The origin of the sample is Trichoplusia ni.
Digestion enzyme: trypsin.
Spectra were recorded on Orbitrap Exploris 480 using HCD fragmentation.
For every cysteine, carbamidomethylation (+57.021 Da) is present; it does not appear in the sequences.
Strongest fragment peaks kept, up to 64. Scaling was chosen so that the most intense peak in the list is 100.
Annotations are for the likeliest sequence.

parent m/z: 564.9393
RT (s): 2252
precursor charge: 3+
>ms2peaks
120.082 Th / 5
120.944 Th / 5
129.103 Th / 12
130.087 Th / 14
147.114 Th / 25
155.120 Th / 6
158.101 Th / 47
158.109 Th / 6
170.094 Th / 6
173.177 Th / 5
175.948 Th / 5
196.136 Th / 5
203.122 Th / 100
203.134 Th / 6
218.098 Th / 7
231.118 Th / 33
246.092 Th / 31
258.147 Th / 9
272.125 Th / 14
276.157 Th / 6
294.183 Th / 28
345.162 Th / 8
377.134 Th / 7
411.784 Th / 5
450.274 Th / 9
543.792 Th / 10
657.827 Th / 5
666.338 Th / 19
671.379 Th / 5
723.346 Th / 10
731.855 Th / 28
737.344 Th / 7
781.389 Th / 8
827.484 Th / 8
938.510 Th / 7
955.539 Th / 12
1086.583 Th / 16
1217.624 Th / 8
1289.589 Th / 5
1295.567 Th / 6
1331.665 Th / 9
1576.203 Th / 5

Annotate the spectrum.
129.103 y1-H2O | 130.087 y1-NH3 | 147.114 y1 | 203.122 a2 | 218.098 internal MN-CO | 231.118 b2 | 246.092 internal MN | 258.147 y2-H2O | 276.157 y2 | 345.162 internal VMN | 377.134 internal MNM | 543.792 y9++ | 657.827 y11-NH3++ | 666.338 y11++ | 671.379 y6 | 723.346 y12-NH3++ | 731.855 y12++ | 781.389 y13++ | 827.484 y7 | 938.510 y8-NH3 | 955.539 y8 | 1086.583 y9 | 1217.624 y10 | 1331.665 y11

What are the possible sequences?
MVMNMMQRPGQLEK (prob. 0.99)

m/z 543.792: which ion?
It is y9++ at m/z 543.792: the last 9 residues (MQRPGQLEK), charge 2+.